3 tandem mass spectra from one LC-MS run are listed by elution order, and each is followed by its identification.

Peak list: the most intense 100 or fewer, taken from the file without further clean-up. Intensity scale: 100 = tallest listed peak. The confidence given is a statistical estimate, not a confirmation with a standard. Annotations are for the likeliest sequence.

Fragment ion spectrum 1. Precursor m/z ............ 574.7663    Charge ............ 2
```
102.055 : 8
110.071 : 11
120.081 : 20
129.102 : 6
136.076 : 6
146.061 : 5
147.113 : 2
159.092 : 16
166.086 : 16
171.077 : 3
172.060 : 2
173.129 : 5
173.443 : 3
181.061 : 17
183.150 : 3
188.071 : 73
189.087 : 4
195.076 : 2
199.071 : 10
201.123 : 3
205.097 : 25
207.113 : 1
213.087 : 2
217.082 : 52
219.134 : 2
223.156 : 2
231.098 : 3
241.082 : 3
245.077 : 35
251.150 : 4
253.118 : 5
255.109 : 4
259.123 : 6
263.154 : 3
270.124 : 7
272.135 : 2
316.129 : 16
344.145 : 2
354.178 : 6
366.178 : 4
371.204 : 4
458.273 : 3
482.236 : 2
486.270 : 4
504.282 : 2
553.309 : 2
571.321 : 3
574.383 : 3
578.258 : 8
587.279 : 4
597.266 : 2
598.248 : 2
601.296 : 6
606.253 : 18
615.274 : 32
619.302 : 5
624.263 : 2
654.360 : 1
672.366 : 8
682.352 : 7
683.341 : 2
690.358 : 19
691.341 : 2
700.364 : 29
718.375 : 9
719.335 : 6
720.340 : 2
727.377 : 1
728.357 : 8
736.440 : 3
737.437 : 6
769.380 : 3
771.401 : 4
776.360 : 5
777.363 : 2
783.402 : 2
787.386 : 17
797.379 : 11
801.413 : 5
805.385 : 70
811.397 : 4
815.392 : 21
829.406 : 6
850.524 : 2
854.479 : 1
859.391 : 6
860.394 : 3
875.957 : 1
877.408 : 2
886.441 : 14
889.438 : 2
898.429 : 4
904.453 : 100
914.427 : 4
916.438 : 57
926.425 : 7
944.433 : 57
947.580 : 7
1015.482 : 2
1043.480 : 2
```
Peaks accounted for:
205.10,y1
690.36,y5
805.39,y6
904.45,y7
245.08,b2
344.15,b3
615.27,b5
728.36,b6
815.39,b7
944.43,b8
316.13,y2-H2O
886.44,y7-H2O
1015.48,y8-H2O
597.27,b5-H2O
598.25,b5-NH3
797.38,b7-H2O
926.43,b8-H2O
217.08,a2
587.28,a5
700.36,a6
916.44,a8
173.13,int(IS-CO)
201.12,int(IS)
272.14,int(DR)
371.20,int(VDR)
486.27,int(RISE)
102.06,imm E
159.09,imm W
Best match: DEVDRISEW
Probability: 99%
Molecular formula: C49H73N13O19
Taxon: Homo sapiens
Residues whose order the peaks leave open: D1-E2

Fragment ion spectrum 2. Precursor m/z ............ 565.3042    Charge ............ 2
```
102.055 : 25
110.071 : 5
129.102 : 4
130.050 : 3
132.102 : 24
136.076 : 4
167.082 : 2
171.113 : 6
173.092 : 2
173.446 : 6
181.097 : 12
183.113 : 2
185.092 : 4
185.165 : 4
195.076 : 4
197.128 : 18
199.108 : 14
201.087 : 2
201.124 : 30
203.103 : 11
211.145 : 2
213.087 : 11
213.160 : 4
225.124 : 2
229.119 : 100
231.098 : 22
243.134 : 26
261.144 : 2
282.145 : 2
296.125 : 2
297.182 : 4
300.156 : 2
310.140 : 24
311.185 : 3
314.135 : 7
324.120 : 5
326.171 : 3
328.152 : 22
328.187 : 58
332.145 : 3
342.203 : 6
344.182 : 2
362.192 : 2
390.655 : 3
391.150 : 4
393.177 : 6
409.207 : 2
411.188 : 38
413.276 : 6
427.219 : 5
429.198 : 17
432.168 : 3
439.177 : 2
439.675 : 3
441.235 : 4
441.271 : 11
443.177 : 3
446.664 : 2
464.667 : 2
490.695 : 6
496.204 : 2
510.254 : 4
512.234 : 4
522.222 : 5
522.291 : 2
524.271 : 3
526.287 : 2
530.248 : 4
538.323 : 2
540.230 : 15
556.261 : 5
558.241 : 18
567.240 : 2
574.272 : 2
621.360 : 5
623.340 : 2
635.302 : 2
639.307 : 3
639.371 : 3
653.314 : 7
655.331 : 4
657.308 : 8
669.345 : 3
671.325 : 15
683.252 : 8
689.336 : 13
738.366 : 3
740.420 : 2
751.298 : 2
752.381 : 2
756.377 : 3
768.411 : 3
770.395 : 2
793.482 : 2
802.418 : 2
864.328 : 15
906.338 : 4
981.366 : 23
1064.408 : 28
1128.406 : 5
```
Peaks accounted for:
132.10,y1
261.14,y2
362.19,y3
689.34,y6
802.42,y7
229.12,b2
328.19,b3
441.27,b4
538.32,b5
639.37,b6
768.41,b7
243.13,y2-H2O
344.18,y3-H2O
574.27,y5-H2O
671.33,y6-H2O
621.36,b6-H2O
201.12,a2
413.28,a4
740.42,a7
310.14,int(PTE-H2O)
314.14,int(TET-H2O)
328.15,int(PTE)
332.15,int(TET)
342.20,int(EVL)
429.20,int(PTET)
441.24,int(LPTE)
558.24,int(PTETE)
102.06,imm E
Best match: VEVLPTETEI
Probability: 99%
Molecular formula: C50H84N10O19
Taxon: Homo sapiens
Residues whose order the peaks leave open: V1-E2

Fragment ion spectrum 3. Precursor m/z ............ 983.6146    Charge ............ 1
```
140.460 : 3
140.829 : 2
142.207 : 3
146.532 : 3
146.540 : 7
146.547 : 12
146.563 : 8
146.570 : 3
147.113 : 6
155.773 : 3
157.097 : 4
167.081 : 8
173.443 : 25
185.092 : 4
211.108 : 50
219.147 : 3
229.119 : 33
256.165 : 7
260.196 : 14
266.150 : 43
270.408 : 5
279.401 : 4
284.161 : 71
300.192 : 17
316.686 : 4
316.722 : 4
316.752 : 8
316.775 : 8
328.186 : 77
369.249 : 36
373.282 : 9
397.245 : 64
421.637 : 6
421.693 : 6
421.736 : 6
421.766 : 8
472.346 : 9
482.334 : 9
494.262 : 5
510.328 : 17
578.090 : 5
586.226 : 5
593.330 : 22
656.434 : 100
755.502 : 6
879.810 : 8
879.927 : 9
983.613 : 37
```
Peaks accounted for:
147.11,y1
260.20,y2
373.28,y3
472.35,y4
656.43,y6
755.50,y7
229.12,b2
328.19,b3
494.26,b5-H2O
593.33,b6-H2O
300.19,a3
983.61,prec
266.15,int(VPS-H2O)
284.16,int(VPS)
397.25,int(PSVI)
510.33,int(PSVIL)
Best match: VEVPSVILK
Probability: 99%
Molecular formula: C46H82N10O13
Taxon: Homo sapiens
Residues whose order the peaks leave open: V1-E2, P4-S5

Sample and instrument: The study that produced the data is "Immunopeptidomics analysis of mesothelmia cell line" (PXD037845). Organism of origin: Homo sapiens. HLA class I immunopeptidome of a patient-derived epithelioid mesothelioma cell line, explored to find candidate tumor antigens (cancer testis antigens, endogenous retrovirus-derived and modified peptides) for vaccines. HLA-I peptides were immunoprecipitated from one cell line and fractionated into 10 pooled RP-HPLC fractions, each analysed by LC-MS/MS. Which protease was used? None; the peptides were measured undigested. Acquisition instrument: Orbitrap Fusion.